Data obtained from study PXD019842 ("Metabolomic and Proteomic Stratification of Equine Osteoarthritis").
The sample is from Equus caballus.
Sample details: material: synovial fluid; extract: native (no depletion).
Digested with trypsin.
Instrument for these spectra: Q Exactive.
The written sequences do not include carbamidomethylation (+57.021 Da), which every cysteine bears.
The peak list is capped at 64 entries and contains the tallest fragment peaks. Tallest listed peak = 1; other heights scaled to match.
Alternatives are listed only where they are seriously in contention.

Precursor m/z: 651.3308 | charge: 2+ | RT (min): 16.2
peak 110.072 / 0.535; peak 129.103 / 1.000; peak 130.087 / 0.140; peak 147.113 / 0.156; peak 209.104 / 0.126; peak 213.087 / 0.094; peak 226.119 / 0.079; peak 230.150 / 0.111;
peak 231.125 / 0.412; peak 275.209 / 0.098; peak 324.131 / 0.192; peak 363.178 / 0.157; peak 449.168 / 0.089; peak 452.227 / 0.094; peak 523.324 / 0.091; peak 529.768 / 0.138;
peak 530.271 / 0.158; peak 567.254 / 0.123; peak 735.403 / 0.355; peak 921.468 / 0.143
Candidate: DKHADPDFTKK [99%]
Chemical formula: C57H88N16O19 | Calculated mass: 1300.6412 Da | Mass error: +4.5 ppm | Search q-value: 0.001 | From protein: Inter-alpha-trypsin inhibitor heavy chain 2 (ITIH2, F7DAF6) | Position in protein: 572-582 | Organism: Equus caballus | Observed mass: 1300.647 Da | Order taken from the database: D1-K2, P6-D7, F8-T9
Matched peaks: {"y1": 147.11, "y2": 275.21, "y4": 523.32, "y6": 735.40, "y8": 921.47, "y9++": 529.77, "b4": 452.23, "b5": 567.25, "y1-H2O": 129.10, "y1-NH3": 130.09, "b2-H2O": 226.12, "b3-H2O": 363.18, "int HA": 209.10, "int DP": 213.09, "int TK": 230.15, "int HAD": 324.13, "immonium H": 110.07, "y9++ 13C": 530.27}